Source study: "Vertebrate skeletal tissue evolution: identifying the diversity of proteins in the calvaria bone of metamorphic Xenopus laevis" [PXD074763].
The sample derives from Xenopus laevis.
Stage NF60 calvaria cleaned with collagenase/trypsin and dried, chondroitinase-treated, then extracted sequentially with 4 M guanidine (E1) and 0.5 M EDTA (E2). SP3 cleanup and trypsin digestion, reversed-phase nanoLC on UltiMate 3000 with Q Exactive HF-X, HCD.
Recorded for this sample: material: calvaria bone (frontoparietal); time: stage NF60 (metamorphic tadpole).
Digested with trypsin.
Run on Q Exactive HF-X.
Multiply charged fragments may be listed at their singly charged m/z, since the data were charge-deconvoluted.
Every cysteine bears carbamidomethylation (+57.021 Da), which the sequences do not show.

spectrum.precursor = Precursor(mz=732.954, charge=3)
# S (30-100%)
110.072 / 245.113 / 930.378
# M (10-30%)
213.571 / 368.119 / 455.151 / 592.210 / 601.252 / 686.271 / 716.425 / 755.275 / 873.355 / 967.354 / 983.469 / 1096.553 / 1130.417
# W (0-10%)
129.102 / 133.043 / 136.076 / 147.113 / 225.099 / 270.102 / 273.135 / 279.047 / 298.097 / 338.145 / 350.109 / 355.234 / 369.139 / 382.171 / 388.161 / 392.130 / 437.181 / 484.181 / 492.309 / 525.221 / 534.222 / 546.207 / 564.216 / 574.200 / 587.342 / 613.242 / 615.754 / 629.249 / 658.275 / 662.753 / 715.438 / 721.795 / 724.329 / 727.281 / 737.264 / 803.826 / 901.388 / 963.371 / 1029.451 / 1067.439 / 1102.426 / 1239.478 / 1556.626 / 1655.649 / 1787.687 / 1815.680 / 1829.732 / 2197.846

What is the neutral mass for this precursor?
2195.840 Da, from (m/z − 1.00728) × 3.

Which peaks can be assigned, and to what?
y2 245.113 | y3 382.171 | y5 613.242 | y7 873.355 | y7^2+ 437.181 | y8 930.378 | y9 1067.439 | y9^2+ 534.222 | y10^2+ 615.754 | y12^2+ 721.795 | y15 1829.732 | b3 368.119 | b4 455.151 | b5 592.210 | b6 755.275 | b8 967.354 | b8^2+ 484.181 | b9 1130.417 | b11^2+ 662.753 | b14 1655.649 | b15 1815.680 | y9-H2O^2+ 525.221 | b3-H2O 350.109 | b5-H2O 574.200 | b6-H2O 737.264 | b6-H2O^2+ 369.139 | a5 564.216 | a9 1102.426 | a15 1787.687 | p-NH3^3+ 727.281 | int(HS) 225.099 | int(CH-CO) 270.102 | int(CH) 298.097 | int(SHY) 388.161 | int(PYACH) 629.249 | immonium H 110.072 | immonium C(cam) 133.043 | immonium Y 136.076

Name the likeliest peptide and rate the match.
DDHSHYPDYHGPYACHPE
Certainty: 99%

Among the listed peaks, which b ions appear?
b3, b4, b5, b6, b8, b9, b11, b14 and b15.

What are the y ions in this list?
y2, y3, y5, y7, y8, y9, y10, y12 and y15.

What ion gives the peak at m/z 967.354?
For m/z 967.354, the assignment is b8: the first 8 residues (DDHSHYPD), charge 1+.

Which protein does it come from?
Fetuin-B (hrg.L, A0A1L8G9Z5), residues 264 to 281; the same sequence is also encoded elsewhere (other genes: 1).